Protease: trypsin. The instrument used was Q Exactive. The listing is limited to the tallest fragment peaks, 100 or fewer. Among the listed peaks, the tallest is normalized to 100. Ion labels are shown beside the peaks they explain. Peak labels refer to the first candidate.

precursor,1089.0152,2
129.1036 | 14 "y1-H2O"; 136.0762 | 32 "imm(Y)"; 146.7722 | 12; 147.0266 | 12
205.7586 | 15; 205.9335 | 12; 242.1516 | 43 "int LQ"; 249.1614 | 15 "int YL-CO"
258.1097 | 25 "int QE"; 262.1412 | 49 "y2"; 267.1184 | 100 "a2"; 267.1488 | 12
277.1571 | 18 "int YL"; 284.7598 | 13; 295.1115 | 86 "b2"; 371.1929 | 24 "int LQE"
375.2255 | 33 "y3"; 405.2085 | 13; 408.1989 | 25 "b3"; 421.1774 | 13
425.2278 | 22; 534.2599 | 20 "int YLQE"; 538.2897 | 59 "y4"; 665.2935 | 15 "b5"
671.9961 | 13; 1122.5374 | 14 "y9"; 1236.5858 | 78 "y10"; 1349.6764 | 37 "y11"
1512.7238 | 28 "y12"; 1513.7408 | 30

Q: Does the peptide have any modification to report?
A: No, there is none to report.

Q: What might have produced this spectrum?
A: MYLQEYINDQNQVYLDK
Match confidence: very high
Lower-ranked matches: n/a